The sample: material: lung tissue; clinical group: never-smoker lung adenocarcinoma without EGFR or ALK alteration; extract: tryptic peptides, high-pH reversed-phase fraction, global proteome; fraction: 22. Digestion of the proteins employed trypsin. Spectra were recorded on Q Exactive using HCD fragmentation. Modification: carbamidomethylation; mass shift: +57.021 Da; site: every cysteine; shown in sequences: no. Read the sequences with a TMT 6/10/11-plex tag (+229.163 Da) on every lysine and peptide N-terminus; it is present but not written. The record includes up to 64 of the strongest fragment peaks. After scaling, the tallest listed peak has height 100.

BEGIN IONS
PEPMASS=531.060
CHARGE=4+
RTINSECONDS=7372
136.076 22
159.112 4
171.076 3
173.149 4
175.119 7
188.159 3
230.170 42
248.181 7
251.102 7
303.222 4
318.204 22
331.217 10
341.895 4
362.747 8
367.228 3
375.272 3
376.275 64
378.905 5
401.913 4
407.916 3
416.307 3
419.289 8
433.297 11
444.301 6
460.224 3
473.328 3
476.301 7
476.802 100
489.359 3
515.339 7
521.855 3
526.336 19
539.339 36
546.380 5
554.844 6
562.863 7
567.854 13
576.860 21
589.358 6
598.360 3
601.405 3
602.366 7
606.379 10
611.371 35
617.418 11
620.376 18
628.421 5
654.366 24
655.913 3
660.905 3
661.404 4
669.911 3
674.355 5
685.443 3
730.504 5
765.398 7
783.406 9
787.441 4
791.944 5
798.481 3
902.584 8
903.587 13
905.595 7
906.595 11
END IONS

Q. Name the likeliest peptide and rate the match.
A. HKLDVTSVEDYK
P(correct): 99%

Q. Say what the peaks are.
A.
immonium Y: 136.076
cleaved tag: 230.170
b4^3: 318.204
b2^2: 362.747
b1: 367.228
y1: 376.275
b3^2: 419.289
b4^2: 476.802
b5^2: 526.336
y2: 539.339
b6-H2O^2: 567.854
b6^2: 576.860
b7-H2O^2: 611.371
b7^2: 620.376
y3: 654.366
b8-H2O^2: 660.905
b8-H2O^2 iso1: 661.404
b8^2: 669.911
KLDV internal: 685.443
y4-H2O: 765.398
y4: 783.406
b10^2: 791.944